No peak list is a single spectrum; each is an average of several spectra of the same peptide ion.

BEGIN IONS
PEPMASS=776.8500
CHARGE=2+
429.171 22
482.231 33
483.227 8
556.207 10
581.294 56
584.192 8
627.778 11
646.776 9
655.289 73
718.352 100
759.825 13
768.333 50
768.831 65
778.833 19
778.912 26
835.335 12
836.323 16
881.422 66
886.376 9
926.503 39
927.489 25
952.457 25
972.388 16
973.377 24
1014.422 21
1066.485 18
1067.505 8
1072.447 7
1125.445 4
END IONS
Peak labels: 718.352 y6+; 655.289 y12++; 881.422 y7+; 768.831 precursor-NH3++ iso1; 581.294 y5+; 768.333 precursor-NH3++; 482.231 y4+; 952.457 y8+; 1066.485 y9+; 972.388 b9+; 835.335 b8+; 646.776 y12-NH3++; 1067.505 y9+ iso1; 584.192 b6-NH3+; 483.227 y4+ iso1
Candidates: {"GWGGENAYHVSGYR": 0.99}
PTMs: none; Stretches of unproven order: G1-W2, G3-E5, S11-R14

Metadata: Taxon: Zea mays. Fragmentation = CID.